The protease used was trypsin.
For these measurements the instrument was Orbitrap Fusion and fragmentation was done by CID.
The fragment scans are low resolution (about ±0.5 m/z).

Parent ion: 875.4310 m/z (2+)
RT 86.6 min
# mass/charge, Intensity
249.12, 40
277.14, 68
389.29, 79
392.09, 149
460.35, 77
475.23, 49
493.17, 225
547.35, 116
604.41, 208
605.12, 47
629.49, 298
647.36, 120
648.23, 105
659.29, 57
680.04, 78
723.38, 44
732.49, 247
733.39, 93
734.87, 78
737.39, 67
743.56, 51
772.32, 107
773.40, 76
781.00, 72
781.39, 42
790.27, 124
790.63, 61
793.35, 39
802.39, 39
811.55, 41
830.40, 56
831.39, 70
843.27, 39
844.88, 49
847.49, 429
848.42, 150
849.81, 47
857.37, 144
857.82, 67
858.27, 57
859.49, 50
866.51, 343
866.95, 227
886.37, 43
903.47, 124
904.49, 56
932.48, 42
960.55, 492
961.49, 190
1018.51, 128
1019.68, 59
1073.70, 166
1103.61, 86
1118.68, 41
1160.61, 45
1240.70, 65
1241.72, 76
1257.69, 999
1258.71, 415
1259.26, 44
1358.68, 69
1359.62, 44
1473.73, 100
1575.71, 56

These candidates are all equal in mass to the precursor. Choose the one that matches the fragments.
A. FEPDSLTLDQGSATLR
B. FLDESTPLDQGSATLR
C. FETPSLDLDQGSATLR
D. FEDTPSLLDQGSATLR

Answer: D
The b and y ion matches total 15 for A, 12 for B, 16 for C and 23 for D.

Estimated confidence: 99%
Labelled peaks: 1257.69 y12, 960.55 y9, 847.49 y8, 1258.71 y12 isotope, 866.51 p-H2O++, 629.49 y12++, 732.49 y7, 493.17 b4, 604.41 y6, 961.49 y9 isotope, 1073.70 y10, 848.42 y8 isotope, 392.09 b3, 1018.51 b9, 790.27 b7, 903.47 b8, 547.35 y5, 772.32 b7-H2O, 1473.73 y14, 733.39 y7 isotope, 389.29 y3, 680.04 y13++, 460.35 y4, 1358.68 y13, 277.14 b2, 737.39 y14++, 1240.70 y12-NH3, 1019.68 b9 isotope, 659.29 b6-H2O, 904.49 b8 isotope, 1575.71 b15, 830.40 y8-NH3, 475.23 b4-H2O, 1160.61 y11, 1359.62 y13 isotope, 249.12 a2